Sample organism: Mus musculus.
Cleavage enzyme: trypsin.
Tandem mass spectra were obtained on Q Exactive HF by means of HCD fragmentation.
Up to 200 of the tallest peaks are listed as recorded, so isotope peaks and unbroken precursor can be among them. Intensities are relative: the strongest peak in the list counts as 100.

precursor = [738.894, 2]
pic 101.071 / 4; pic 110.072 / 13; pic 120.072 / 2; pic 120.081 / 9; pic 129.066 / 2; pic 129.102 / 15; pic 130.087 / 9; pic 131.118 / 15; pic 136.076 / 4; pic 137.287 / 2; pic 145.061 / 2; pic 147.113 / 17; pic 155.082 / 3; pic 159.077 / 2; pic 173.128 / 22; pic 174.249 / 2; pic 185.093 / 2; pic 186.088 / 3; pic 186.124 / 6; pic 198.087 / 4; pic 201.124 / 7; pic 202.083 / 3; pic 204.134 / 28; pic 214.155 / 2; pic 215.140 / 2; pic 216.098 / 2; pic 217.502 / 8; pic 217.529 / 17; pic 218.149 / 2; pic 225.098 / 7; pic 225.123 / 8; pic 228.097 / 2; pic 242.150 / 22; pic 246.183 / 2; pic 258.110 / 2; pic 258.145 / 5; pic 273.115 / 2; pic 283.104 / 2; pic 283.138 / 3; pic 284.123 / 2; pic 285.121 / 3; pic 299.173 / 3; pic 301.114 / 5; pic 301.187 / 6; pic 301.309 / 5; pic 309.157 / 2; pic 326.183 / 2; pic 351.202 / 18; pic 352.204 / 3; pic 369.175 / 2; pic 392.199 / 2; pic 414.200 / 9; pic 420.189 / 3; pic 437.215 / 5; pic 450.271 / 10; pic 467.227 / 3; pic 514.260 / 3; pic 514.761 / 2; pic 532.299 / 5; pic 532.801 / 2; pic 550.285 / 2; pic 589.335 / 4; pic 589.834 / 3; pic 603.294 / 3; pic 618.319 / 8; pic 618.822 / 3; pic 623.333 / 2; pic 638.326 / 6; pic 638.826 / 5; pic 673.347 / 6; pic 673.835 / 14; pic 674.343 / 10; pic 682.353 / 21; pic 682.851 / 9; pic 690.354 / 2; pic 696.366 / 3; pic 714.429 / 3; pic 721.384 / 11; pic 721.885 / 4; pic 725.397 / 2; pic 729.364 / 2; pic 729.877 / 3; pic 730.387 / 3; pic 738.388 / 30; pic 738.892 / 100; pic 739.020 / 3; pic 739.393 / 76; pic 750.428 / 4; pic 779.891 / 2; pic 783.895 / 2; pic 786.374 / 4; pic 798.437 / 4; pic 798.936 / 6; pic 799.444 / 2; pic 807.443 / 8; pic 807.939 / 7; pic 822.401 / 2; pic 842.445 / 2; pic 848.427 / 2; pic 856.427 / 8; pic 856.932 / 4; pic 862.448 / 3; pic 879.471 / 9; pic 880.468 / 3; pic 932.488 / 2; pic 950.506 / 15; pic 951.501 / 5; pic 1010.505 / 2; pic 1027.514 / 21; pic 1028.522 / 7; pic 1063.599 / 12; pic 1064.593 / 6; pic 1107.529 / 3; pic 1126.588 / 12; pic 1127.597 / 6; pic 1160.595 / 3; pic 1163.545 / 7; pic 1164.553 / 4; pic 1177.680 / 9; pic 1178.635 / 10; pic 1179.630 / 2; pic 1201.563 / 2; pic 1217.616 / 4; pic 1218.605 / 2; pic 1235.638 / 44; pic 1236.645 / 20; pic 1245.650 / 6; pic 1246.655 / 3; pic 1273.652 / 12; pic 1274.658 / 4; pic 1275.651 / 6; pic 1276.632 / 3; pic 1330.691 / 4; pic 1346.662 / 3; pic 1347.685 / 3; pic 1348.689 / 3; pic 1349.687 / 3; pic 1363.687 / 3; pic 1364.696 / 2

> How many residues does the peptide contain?
14 residues in total.

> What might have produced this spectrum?
IQGDLAGRTDVFGK
Confidence in the match: 99%

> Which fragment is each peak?
101.07 is imm Q, 120.08 is imm F, 129.07 is AG internal, 129.10 is y1-H2O, 130.09 is y1-NH3, 147.11 is y1, 186.09 is QG internal, 186.12 is y2-H2O, 204.13 is y2, 214.16 is a2, 225.12 is b2-NH3, 242.15 is b2, 299.17 is b3, 301.11 is QGD internal, 351.20 is y3, 352.20 is y3+i, 414.20 is b4, 450.27 is y4, 514.26 is b10^2, 514.76 is b10^2+i, 532.30 is y10^2, 532.80 is y10^2+i, 618.32 is y12^2, 618.82 is y12^2+i, 673.35 is y13-H2O^2, 673.84 is y13-NH3^2, 682.35 is y13^2, 682.85 is y13^2+i, 729.88 is p-H2O^2, 730.39 is p-NH3^2, 738.89 is p^2, 739.39 is p^2+i, 862.45 is y8-NH3, 879.47 is y8, 880.47 is y8+i, 932.49 is y9-H2O, 950.51 is y9, 951.50 is y9+i, 1010.51 is b10-NH3, 1027.51 is b10, 1028.52 is b10+i, 1063.60 is y10, 1126.59 is b11, 1127.60 is b11+i, 1160.60 is y11-H2O, 1217.62 is y12-H2O, 1235.64 is y12, 1236.65 is y12+i, 1273.65 is b12, 1274.66 is b12+i, 1275.65 is b12+2i, 1330.69 is b13, 1346.66 is y13-NH3, 1363.69 is y13, 1364.70 is y13+i

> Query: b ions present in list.
b2, b3, b4, b10, b11, b12 and b13.